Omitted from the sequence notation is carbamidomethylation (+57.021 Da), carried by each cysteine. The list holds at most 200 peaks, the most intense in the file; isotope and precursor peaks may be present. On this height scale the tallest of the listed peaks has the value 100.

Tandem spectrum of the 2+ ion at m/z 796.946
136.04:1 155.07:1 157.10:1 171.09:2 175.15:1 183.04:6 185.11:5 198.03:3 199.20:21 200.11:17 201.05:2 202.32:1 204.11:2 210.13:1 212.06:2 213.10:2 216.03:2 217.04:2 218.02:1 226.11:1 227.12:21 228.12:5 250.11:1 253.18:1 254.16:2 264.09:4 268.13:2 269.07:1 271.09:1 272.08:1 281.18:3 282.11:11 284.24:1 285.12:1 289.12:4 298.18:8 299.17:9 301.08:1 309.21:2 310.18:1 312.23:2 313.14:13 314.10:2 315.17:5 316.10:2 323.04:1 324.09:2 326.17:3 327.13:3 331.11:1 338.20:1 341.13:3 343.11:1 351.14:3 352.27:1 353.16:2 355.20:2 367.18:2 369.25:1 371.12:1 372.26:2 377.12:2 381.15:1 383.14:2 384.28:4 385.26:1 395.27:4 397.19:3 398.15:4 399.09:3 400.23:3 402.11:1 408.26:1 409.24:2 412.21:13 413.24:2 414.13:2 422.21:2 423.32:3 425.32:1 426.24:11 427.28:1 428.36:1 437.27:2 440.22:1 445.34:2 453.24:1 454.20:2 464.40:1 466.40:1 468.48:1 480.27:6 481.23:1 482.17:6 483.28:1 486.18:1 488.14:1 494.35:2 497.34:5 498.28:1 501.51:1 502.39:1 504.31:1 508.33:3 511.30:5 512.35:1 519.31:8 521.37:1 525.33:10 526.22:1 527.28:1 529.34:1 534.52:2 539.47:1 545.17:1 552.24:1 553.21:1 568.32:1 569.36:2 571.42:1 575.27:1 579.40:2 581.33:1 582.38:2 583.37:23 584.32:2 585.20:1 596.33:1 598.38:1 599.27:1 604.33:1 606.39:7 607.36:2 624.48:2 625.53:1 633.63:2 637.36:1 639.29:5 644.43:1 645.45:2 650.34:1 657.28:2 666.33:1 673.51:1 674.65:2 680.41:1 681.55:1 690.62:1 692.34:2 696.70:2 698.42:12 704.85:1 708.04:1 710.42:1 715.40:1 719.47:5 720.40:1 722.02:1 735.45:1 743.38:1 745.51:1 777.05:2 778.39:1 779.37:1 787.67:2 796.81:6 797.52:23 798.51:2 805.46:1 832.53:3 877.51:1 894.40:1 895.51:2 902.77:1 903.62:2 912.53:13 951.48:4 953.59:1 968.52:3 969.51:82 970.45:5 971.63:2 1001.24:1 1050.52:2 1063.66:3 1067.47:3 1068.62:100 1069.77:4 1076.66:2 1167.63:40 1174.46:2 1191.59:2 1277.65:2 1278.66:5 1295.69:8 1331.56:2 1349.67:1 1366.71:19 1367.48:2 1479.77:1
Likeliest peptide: ILAQVVGDVDTSLPR(+10.01) 0.99
Mods: a heavy SILAC label on R15
Formula: C63[13C]6H119N15[15N]4O23
Bond coverage: 12 of 14
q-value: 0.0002
Measured neutral mass: 1591.877 Da
Fragment matches: y1 at 185.11, a2 at 199.20, b2 at 227.12, y2-18 at 264.09, y2 at 282.11, b3 at 298.18, y3 at 395.27, b4-17 at 409.24, b4 at 426.24, b4 iso1 at 427.28, y4 at 482.17, y4 iso1 at 483.28, a5 at 497.34, b5-17 at 508.33, b5 at 525.33, b5 iso1 at 526.22, y5 at 583.37, y5 iso1 at 584.32, b6-18 at 606.39, b6 at 624.48, y6 at 698.42, y8 at 912.53, y9-18 at 951.48, y9 at 969.51, y9 iso1 at 970.45, y10 at 1068.62, y10 iso1 at 1069.77, y11 at 1167.63, y12-18 at 1277.65, y12-17 at 1278.66, y12 at 1295.69, y13 at 1366.71

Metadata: The biological source of the sample is Homo sapiens. Experimental condition: strain: HEK293 Flp-In T-REx; material: whole cell lysate; medium: SILAC DMEM high glucose with 10% dialyzed FBS; time: 72 h after siRNA transfection; silac mix: TRABD siRNA versus non-targeting siRNA. Cleaved with trypsin. Spectra from Orbitrap Ascend, fragmentation method HCD. Low-resolution MS/MS; allow 0.5 m/z on fragment masses.